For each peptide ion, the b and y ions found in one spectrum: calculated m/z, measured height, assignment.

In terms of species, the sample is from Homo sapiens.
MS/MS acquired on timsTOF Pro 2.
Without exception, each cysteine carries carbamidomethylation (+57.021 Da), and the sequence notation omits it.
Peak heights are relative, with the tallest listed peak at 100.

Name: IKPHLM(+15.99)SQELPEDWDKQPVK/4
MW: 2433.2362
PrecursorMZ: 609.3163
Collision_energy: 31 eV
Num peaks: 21
246.1812 92 y2
343.2340 100 y3
450.7505 45 y7²⁺
476.2577 30 b8²⁺
476.2980 11 b4
508.2640 89 y8²⁺
540.7789 28 b9²⁺
572.7853 33 y9²⁺
589.3820 29 b5
599.3875 70 y5
621.3117 79 y10²⁺
714.4145 38 y6
736.4174 26 b6
900.4938 51 y7
918.4352 40 b15²⁺
951.5081 52 b8
1015.5208 28 y8
1080.5507 13 b9
1144.5634 64 y9
1193.6348 37 b10
1241.6161 15 y10

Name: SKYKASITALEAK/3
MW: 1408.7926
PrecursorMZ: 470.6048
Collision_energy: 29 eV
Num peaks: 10
347.1925 30 y3
379.1976 100 b3
460.2766 56 y4
507.2926 14 b4
531.3137 96 y5
578.3297 34 b5
632.3508 62 b12²⁺
632.3614 86 y6
665.3617 63 b6
950.5306 15 b9

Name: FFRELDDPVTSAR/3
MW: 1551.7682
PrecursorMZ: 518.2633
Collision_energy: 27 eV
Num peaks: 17
315.6821 28 y6²⁺
333.1881 27 y3
373.1956 22 y7²⁺
434.2358 100 y4
451.2452 6 b3
462.2165 44 b7²⁺
510.7429 16 b8²⁺
533.3042 45 y5
580.2878 13 b4
629.8229 40 y11²⁺
630.3569 19 y6
693.3719 26 b5
808.3988 18 b6
860.4108 12 y8
923.4258 41 b7
1020.4785 12 b8
1119.5470 13 b9

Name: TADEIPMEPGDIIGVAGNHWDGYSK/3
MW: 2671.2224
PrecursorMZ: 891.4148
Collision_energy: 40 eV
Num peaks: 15
288.1190 31 b3
397.2082 34 y3
417.1616 86 b4
454.2296 30 y4
530.2457 74 b5
569.2566 31 y5
755.3359 57 y6
892.3948 48 y7
893.4314 100 y17²⁺
957.9527 62 y18²⁺
1023.4729 74 y19²⁺
1071.9993 64 y20²⁺
1134.4963 29 y10
1233.5647 14 y11
1290.5862 45 y12

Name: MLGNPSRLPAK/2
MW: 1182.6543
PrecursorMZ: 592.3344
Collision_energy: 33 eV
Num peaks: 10
315.2027 44 y3
416.1962 100 b4
584.3879 30 y5
671.4199 37 y6
756.3821 14 b7
768.4727 96 y7
869.4662 39 b8
882.5156 38 y8
939.5370 66 y9
1052.6211 53 y10

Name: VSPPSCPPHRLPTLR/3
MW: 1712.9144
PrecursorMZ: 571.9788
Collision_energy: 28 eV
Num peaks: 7
543.8302 46 y9²⁺
599.3875 8 y5
623.8455 48 y10²⁺
667.3615 25 y11²⁺
715.8879 100 y12²⁺
764.4143 35 y13²⁺
807.9303 25 y14²⁺

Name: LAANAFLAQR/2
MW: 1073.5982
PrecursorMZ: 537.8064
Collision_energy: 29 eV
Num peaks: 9
370.2085 100 b4
374.2146 31 y3
487.2987 53 y4
588.3140 23 b6
634.3671 48 y5
705.4042 23 y6
819.4471 48 y7
890.4843 41 y8
961.5214 20 y9

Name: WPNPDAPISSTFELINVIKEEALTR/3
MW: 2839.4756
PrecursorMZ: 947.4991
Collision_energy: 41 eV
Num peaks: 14
398.1823 71 b3
460.2878 55 y4
495.2350 48 b4
681.2991 54 b6
778.3519 93 b7
846.4680 20 y7
891.4359 36 b8
959.5520 100 y8
1058.6205 20 y9
1222.1576 20 y22²⁺
1279.1791 20 y23²⁺
1285.7474 41 y11
1327.7054 48 y24²⁺
1555.7427 100 b14

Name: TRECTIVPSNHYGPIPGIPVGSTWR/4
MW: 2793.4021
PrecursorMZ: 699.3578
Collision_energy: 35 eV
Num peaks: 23
401.7140 66 y7²⁺
430.7184 52 b7²⁺
535.2931 61 y10²⁺
547.2293 11 b4
549.2780 23 y4
606.2994 99 y5
648.2770 26 b5
648.3117 48 b11²⁺
668.8723 50 y13²⁺
705.3679 11 y6
729.8433 58 b12²⁺
758.3541 29 b13²⁺
761.3610 54 b6
802.4206 66 y7
860.4294 29 b7
863.4225 11 b15²⁺
940.4596 97 b17²⁺
972.5261 12 y9
997.0016 100 b18²⁺
1044.5143 11 b9
1158.5571 23 b10
1458.6794 42 b12
1515.7009 13 b13

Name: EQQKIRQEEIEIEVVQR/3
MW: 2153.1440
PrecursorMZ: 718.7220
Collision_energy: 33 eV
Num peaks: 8
402.2459 97 y3
501.3144 62 y4
627.3461 69 b5
630.3569 51 y5
743.4410 69 y6
764.4099 44 y12²⁺
872.4836 100 y7
1040.5483 30 b8

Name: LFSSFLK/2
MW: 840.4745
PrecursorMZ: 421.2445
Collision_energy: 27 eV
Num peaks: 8
260.1969 11 y2
261.1598 11 b2
348.1918 63 b3
435.2238 99 b4
494.2973 64 y4
581.3293 100 y5
582.2922 25 b5
728.3978 43 y6

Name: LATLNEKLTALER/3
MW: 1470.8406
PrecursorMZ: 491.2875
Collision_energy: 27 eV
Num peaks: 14
417.2456 39 y3
480.2797 29 y8²⁺
488.2827 39 y4
528.3084 65 b10²⁺
537.3011 13 y9²⁺
589.3304 76 y5
593.8431 64 y10²⁺
644.3670 59 y11²⁺
649.3718 83 b12²⁺
679.8856 72 y12²⁺
702.4145 49 y6
830.5094 100 y7
959.5520 33 y8
1073.5950 40 y9

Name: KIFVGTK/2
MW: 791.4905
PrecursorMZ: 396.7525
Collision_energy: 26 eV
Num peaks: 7
248.1605 95 y2
305.1819 100 y3
389.2547 36 b3
404.2504 61 y4
551.3188 66 y5
646.3923 86 b6
664.4028 98 y6